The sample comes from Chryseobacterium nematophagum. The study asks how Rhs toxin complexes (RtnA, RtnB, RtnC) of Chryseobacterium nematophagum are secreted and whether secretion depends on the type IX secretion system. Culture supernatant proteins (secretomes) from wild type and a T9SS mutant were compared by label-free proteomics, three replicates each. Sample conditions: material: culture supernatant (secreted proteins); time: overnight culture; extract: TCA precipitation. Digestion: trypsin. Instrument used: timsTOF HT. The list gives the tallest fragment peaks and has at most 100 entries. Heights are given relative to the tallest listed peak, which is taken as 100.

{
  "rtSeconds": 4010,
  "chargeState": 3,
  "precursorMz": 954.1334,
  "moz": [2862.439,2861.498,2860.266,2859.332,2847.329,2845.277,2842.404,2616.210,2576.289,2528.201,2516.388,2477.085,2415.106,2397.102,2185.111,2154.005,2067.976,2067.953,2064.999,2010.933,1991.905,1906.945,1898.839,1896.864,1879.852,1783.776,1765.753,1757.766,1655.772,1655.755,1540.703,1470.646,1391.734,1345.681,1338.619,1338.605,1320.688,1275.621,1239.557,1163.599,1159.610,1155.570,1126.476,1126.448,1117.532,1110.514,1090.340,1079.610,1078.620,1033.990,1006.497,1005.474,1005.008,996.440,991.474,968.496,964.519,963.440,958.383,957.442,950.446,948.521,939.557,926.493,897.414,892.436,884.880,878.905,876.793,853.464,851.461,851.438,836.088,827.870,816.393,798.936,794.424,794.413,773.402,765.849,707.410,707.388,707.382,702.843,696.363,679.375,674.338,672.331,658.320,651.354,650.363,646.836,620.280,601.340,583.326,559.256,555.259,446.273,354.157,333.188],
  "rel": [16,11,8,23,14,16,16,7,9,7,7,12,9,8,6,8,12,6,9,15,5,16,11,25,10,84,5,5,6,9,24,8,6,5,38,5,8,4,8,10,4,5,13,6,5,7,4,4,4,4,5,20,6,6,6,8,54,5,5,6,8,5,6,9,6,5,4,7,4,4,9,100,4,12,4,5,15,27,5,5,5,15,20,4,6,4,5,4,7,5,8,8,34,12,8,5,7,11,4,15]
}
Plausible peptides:
#1 MAQDHPDYPALVMANEILGSGGFLSAR (99%)
Calculated monoisotopic mass: 2859.3684 Da | Error: +3.5 ppm | Bonds covered: 15 of 26 | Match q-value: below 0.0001 | Organism: Chryseobacterium nematophagum | Precursor neutral mass: 2859.378 Da | Order not shown by the fragments: M1-Y8, P9-A10, G22-F23, S25-R27
Annotated peaks: y9 (851.438); b16 (1783.776); y10 (964.519); b12 (1338.619); b11^2 (620.280); y8 (794.413); b17 (1896.864); b14 (1540.703); y7 (707.382); b18^2 (1005.474); y3 (333.188); b10 (1126.476); b15^2 (827.870); y4 (446.273); b17-NH3 (1879.852); b23 (2415.106); b20 (2154.005); b11 (1239.557); int. PALVMA (583.326); y6 (650.363); y13 (1320.688); b23-H2O (2397.102); b24 (2528.201); y14 (1391.734); y14^2 (696.363); b8 (958.383); b16-H2O (1765.753); b18-H2O (1991.905); b19^2 (1033.990)